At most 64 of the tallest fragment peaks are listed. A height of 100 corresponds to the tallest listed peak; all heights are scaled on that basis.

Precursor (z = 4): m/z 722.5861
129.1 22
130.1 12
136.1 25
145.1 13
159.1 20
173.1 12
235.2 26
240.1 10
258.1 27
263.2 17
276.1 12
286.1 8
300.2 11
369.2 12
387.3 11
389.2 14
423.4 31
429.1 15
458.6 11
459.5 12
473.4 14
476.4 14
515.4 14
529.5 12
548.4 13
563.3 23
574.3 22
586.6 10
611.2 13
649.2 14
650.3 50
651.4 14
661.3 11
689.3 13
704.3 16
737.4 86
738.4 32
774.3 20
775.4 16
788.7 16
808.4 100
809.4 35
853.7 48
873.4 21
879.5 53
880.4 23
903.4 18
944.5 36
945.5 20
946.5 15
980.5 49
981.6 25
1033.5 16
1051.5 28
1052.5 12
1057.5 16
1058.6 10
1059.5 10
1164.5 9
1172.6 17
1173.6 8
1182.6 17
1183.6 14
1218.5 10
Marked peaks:
- imm W, 159.1
- b5^2 or y4^2, 258.1
- b3-17, 300.2
- y3-18, 369.2
- y3, 387.3
- y4 or b5, 515.4
- y6, 689.3
- b8, 774.3
- b17^2, 879.5
- y9, 1033.5
- y19^2, 1057.5
Interpretation: CRGPTAMGPAQPWLFSGPSQESSQPDR
Certainty: strong, 90%
Elemental formula: C123H187N37O40S2
Calculated monoisotopic mass: 2886.3177 Da
Precursor error: -0.8 ppm
Share of listed intensity explained: 16%
Bonds covered: 5 of 26
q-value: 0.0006
Order taken from the database: C1-G8, P9-G17, S19-E21, S22-Q24, P25-R27

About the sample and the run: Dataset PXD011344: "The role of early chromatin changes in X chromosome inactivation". The sample originates from Mus musculus. Sample details: strain: TX1072 female embryonic stem cell line or derived clone; material: embryonic stem cell nuclear extract; extract: anti-FLAG immunoprecipitation, on-bead digest. Proteins were subjected to digestion with trypsin. The peptide ions were fragmented by HCD; the mass spectrometer was Orbitrap Fusion. Fragment m/z values are accurate only to about 0.5.